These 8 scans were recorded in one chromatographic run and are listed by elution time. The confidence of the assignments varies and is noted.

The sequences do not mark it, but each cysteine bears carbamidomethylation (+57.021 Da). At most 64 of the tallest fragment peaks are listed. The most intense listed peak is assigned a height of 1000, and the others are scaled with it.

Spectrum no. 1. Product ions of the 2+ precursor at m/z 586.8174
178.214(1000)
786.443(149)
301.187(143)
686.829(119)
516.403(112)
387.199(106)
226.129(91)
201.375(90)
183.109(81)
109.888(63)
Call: SGK(+114.04)KLEDGPK (confidence 0.60)
Annotated peaks: {"301.187": "y3", "387.199": "b3", "786.443": "y7"}

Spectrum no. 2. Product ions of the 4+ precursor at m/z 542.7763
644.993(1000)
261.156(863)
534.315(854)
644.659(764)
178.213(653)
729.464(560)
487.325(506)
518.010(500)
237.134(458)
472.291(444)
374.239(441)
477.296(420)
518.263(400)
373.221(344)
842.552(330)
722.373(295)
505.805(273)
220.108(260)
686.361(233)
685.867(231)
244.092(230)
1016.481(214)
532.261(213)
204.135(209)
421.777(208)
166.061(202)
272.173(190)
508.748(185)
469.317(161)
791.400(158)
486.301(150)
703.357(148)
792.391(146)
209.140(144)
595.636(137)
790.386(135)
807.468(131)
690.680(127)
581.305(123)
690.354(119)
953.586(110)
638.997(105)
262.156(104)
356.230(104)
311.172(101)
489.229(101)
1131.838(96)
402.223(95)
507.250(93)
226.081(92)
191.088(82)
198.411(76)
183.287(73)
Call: VHFGFHK(+114.04)GKPESCAVTPR (confidence 0.60); alternatively VHFGFHKGK(+114.04)PESCAVTPR (confidence 0.40)
These differ only in where the modification sits.
Annotated peaks (first sequence): {"209.140": "a2", "237.134": "b2", "272.173": "y2", "373.221": "y3", "472.291": "y4", "489.229": "internal HFGF", "508.748": "y9++", "518.010": "y17++++", "518.263": "y17++++ isotope", "595.636": "y15+++", "644.659": "y16+++", "644.993": "y16+++ isotope", "690.354": "y17+++", "703.357": "y6", "722.373": "y12++", "790.386": "y7", "1016.481": "y9"}

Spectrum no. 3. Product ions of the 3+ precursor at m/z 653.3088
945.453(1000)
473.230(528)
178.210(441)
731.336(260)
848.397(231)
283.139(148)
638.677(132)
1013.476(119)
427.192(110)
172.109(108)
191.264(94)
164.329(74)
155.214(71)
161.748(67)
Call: DSK(+114.04)SQAPGQPGASQWGSR (confidence 0.60)
Annotated peaks: {"283.139": "internal PGQ", "427.192": "b3-H2O", "473.230": "y9++", "731.336": "b6", "848.397": "y8", "945.453": "y9", "1013.476": "b9"}

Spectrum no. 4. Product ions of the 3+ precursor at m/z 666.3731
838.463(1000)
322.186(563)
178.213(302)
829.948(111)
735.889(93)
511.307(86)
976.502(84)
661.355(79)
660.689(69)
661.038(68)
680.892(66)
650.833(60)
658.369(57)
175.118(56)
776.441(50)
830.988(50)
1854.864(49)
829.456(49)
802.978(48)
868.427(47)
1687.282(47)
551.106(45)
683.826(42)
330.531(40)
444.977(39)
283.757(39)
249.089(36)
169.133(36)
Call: RPIK(+114.04)GAAGRPLELSDFR (confidence 0.90)
Annotated peaks: {"175.118": "y1", "322.186": "y2", "511.307": "b9++", "660.689": "p-NH3+++", "680.892": "b12++", "829.456": "b15-H2O++", "829.948": "b15-NH3++", "838.463": "b15++", "976.502": "y8"}

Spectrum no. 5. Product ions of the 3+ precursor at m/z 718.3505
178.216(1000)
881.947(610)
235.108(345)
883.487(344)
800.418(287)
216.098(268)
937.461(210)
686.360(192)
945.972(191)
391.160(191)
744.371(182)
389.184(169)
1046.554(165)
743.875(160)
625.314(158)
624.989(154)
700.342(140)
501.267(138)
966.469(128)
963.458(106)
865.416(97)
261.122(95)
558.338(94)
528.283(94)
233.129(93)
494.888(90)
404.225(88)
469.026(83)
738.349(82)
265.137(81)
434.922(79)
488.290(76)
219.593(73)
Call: DFQYIDRDGK(+114.04)DQGINVR (confidence 0.90)
Annotated peaks: {"235.108": "a2", "391.160": "b3", "558.338": "y5", "686.360": "y11++", "743.875": "y12++", "744.371": "y12++ isotope", "800.418": "y13++", "881.947": "y14++", "937.461": "y15-NH3++", "945.972": "y15++"}

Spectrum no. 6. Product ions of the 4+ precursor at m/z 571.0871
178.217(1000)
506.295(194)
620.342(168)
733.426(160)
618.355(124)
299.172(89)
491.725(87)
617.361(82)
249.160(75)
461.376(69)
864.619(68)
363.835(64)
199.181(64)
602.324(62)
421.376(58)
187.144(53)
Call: VAQILKEPK(+114.04)VAASVLNPYVK (confidence 0.30); alternatively VAQILK(+114.04)EPKVAASVLNPYVK (confidence 0.30)
These differ only in where the modification sits.
Annotated peaks (first sequence): {"299.172": "b3", "506.295": "y4", "620.342": "y5", "733.426": "y6"}

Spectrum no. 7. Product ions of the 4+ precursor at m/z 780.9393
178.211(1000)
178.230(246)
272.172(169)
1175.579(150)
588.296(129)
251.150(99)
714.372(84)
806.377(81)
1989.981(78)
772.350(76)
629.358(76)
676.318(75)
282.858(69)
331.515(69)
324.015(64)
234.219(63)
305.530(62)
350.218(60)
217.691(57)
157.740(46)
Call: IHVILAQK(+114.04)LQHINPLLPACLNKEESK (confidence 0.60)
Annotated peaks: {"251.150": "b2", "350.218": "b3", "588.296": "y10++", "1175.579": "y10"}

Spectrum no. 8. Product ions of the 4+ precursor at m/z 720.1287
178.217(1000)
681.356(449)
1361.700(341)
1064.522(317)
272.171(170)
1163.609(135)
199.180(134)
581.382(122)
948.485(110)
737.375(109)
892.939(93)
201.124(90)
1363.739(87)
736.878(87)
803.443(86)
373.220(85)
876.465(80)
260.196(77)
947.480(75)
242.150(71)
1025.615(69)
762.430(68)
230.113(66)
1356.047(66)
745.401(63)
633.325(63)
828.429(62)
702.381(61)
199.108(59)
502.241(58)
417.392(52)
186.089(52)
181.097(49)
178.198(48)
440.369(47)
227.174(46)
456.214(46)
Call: LLDFGSLSNLQVTQPTVGMNFK(+114.04)TPR (confidence 0.90)
Annotated peaks: {"181.097": "internal PT-H2O", "199.108": "internal PT", "199.180": "a2", "201.124": "internal SL", "227.174": "b2", "230.113": "internal TQ", "242.150": "internal LQ", "272.171": "y2", "373.220": "y3", "633.325": "b6", "681.356": "y11++", "736.878": "y12-NH3++", "737.375": "y12-NH3++ isotope", "745.401": "y5-NH3", "762.430": "y5", "876.465": "y6", "947.480": "b9", "1064.522": "y8", "1163.609": "y9", "1361.700": "y11"}

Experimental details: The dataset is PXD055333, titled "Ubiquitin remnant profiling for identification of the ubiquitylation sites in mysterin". organism=Homo sapiens. The peptides come from proteins digested with trypsin. Mass spectrometer Orbitrap Fusion Lumos, fragmentation HCD.